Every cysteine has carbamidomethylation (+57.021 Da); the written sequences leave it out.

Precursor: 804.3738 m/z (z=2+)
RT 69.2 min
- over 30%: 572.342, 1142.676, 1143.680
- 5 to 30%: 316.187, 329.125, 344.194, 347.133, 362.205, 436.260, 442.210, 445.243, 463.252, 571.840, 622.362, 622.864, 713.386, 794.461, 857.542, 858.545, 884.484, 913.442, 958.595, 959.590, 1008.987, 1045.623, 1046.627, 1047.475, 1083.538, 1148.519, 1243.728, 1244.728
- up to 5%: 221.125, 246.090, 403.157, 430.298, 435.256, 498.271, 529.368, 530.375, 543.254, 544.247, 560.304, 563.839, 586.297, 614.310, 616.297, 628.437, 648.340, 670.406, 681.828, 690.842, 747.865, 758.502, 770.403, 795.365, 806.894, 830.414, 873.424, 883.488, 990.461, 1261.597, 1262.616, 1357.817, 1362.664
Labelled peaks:
246.090  b2
329.125  b3-18
347.133  b3
442.210  b4-18
543.254  b5-18
544.247  b5-17
586.297  y4
681.828  y11^2
795.365  p-18^2
830.414  y6
990.461  y7
1047.475  y8
1148.519  y9
1261.597  y10
1362.664  y11
Interpretation: NMTITGCMLTFYR (fairly confident, 90%)
Theoretical neutral mass: 1606.7306 Da
Bonds covered: 7 of 12
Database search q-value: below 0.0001
Protein's organism: Homo sapiens
Precursor neutral mass: 1606.733 Da
Order not fixed by the main ion series: N1-M2, M8-L9, T10-R13

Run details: Species: Homo sapiens. Recorded for this sample: material: esophagogastric junction tissue. Digestion protease: trypsin. Data were collected on autoflex.